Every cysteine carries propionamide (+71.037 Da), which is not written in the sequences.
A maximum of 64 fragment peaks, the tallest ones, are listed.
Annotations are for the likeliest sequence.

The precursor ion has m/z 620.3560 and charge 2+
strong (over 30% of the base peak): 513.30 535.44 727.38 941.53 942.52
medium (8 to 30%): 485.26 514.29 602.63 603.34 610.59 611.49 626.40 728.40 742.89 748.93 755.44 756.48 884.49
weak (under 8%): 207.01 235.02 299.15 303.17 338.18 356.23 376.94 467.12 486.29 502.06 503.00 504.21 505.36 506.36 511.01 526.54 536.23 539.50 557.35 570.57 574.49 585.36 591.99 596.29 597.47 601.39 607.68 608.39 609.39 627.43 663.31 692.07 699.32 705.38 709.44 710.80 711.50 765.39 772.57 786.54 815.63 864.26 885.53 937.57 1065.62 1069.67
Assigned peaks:
b3: 299.15
y3: 303.17
b4-18: 338.18
b4: 356.23
b5: 485.26
b5+i: 486.29
y5: 513.30
y5+i: 514.29
y10^2: 535.44
y11^2: 591.99
b6-18: 596.29
y6-18: 608.39
prec-18^2: 611.49
y6: 626.40
y6+i: 627.43
b7-18: 709.44
b7: 727.38
b7+i: 728.40
y7: 755.44
y7+i: 756.48
y8: 884.49
y8+i: 885.53
b9: 937.57
y9: 941.53
y9+i: 942.52
b11: 1065.62
y10: 1069.67
Putative peptide: GLKGEEIPLGAR
P(correct): 99%
PTMs: none
Chemical formula: C54H94N16O17
Mass error: -0.7 ppm
Share of listed intensity explained: 73%
Cleavages seen: 9 of 11
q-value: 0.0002

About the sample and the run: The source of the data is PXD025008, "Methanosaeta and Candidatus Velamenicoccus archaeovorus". Conditions of this sample: run type: fraction series; organism: Methanosaeta and Candidatus Velamenicoccus archaeovorus (enrichment culture); material: cells; medium: methanogenic medium with limonene as carbon source; extract: 10 000 S pellet (10kS cells); fraction: gel slice 04. Digestion enzyme: trypsin. Instrument and fragmentation method: LTQ Orbitrap Velos, CID. MS2 resolution: low (0.5 m/z tolerance).